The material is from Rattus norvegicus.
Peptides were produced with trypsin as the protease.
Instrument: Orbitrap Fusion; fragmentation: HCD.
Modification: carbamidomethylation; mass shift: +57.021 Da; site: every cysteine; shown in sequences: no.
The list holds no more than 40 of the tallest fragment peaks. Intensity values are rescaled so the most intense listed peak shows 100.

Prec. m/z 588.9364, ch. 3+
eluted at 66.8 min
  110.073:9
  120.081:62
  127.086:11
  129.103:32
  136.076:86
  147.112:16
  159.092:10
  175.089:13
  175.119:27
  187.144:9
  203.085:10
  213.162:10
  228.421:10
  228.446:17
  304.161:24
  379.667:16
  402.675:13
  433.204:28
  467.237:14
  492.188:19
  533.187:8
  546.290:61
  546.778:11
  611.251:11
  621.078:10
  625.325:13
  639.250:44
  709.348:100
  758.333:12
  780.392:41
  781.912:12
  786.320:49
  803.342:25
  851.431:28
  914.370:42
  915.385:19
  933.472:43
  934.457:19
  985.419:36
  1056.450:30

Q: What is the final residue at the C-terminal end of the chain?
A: Arginine (R)

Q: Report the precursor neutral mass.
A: 1763.787 Da, i.e. (m/z − 1.00728) × 3.

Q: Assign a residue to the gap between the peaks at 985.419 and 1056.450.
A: A residue mass of 71.037, that of alanine (A), matches the observed gap of 71.031.

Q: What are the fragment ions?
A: 110.073 -> imm H | 120.081 -> imm F | 136.076 -> imm Y | 175.119 -> y1 | 304.161 -> y2 | 433.204 -> y3 | 492.188 -> b4 | 546.290 -> y4 | 639.250 -> b5 | 709.348 -> y5 | 780.392 -> y6 | 786.320 -> b6 | 851.431 -> y7 | 914.370 -> b7 | 985.419 -> b8 | 1056.450 -> b9

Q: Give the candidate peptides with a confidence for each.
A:
* [-17.0265]-QQDHFFQAAYLEER (99%)